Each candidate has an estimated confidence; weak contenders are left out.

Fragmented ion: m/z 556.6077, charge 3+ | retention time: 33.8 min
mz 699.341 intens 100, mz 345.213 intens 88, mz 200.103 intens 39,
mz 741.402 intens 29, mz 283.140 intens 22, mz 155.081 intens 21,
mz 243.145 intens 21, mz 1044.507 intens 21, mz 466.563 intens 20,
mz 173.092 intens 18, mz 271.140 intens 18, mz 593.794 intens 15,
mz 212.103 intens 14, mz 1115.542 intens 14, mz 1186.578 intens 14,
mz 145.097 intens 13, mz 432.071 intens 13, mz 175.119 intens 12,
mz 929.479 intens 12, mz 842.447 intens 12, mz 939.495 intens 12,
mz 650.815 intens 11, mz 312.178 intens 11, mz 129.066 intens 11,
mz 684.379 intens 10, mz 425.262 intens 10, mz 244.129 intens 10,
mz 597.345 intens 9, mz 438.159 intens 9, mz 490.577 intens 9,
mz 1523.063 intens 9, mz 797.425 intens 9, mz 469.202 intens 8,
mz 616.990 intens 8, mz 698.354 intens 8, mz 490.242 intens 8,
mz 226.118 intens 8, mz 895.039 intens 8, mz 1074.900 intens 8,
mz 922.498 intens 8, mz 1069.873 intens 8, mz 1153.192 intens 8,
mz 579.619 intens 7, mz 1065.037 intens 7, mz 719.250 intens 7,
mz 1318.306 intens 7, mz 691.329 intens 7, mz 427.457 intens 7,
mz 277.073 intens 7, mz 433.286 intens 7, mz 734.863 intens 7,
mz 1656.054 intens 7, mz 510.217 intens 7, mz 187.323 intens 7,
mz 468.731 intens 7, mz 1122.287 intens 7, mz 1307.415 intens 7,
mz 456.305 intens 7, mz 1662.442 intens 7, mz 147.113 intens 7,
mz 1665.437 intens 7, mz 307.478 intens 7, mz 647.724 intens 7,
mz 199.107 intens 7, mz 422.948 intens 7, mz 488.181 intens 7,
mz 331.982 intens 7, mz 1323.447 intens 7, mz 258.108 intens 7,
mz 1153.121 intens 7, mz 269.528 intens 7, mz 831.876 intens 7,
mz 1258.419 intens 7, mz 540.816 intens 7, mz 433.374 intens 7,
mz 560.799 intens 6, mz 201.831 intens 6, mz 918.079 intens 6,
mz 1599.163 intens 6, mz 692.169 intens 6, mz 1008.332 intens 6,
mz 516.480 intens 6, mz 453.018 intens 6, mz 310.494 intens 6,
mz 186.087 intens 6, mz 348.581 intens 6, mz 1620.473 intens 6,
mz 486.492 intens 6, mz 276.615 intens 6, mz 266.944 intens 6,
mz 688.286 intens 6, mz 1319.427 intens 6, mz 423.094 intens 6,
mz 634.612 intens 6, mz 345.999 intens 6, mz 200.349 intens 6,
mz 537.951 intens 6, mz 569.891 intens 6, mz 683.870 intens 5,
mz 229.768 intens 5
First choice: AGAAPNAADSTGSTALHR
Assignment confidence: near certain, 99%
Alternative assignments: none
Molecular formula: C67H110N24O26
Calculated mass: 1666.8023 Da
Explained intensity: 39%
Bonds covered: 15 of 17
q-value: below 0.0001
Neutral mass: 1666.801 Da
Labelled peaks: 175.119 = y1; 312.178 = y2; 425.262 = y3; 597.345 = y5; 684.379 = y6; 741.402 = y7; 842.447 = y8; 929.479 = y9; 1044.507 = y10; 1115.542 = y11; 1186.578 = y12; 593.794 = y12²⁺; 650.815 = y13²⁺; 699.341 = y14²⁺; 734.863 = y15²⁺; 490.242 = y15³⁺; 129.066 = b2; 200.103 = b3; 271.140 = b4; 243.145 = a4; 258.108 = int. AAD; 283.140 = int. APN; 469.202 = int. PNAAD; 490.577 = y15³⁺+i

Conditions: The sample is from Chlamydomonas reinhardtii. Recorded for this sample: material: soluble secretome of mating gametes; extract: SDS-PAGE gel slice, tryptic digest. Digest: trypsin. Tandem mass spectra were obtained on Orbitrap Fusion.